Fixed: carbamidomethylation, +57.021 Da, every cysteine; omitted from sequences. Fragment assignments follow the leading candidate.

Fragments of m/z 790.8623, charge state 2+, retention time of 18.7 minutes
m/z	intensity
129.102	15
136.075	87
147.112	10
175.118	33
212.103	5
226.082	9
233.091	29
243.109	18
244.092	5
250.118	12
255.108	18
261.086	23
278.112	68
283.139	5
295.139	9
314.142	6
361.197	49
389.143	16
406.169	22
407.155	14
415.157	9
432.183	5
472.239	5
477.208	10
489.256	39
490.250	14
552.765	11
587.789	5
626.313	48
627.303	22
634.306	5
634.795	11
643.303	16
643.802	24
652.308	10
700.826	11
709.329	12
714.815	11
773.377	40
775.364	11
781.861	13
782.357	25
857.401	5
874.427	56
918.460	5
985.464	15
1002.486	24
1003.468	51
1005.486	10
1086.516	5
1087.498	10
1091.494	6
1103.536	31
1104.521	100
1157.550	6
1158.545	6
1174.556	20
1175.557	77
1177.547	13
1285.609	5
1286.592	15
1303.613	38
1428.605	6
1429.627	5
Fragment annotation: 175.12 [y1 +R], 361.20 [y2 +W], 489.26 [y3 +Q], 626.31 [y4 +H], 773.38 [y5 +F], 874.43 [y6 +T], 1003.47 [y7 +Q(deam)], 1104.52 [y8 +T], 552.77 [y8(2+)], 1175.56 [y9 +A], 1303.61 [y10 +Q], 652.31 [y10(2+)], 709.33 [y11(2+) +N], 278.11 [b2 +YN], 406.17 [b3 +Q], 477.21 [b4 +A], 857.40 [y6-NH3], 985.46 [y7-H2O], 1086.52 [y8-H2O], 1087.50 [y8-NH3], 1157.55 [y9-H2O], 1285.61 [y10-H2O], 1286.59 [y10-NH3], 643.30 [y10-H2O(2+)], 643.80 [y10-NH3(2+)], 700.83 [y11-NH3(2+)], 261.09 [b2-NH3], 389.14 [b3-NH3], 250.12 [a2], 781.86 [p-H2O(2+)], 782.36 [p-NH3(2+)], 243.11 [int(NQ)], 314.14 [int(NQA)], 136.08 [imm. Y], 1158.55 [y9-H2O 13C]
Putative IDs:
- YNQATQ(deam)TFHQWR (very strong)
Modifications: deamidation on Q6 | Chemical formula: C71H97N21O21 | Mass error: -4.3 ppm | Backbone bonds with an ion: 11 of 11 | Protein match: Protein enabled homolog (ENAH, Q8N8S7) | Observed mass: 1579.710 Da | Residues whose order the peaks leave open: none

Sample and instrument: The sample material stems from Homo sapiens. Experimental condition: run type: fraction series; strain: HEK293; material: cells; dose: 1 mg peptide; fraction: 06. The proteins underwent trypsin digestion. MS/MS fragmentation: HCD.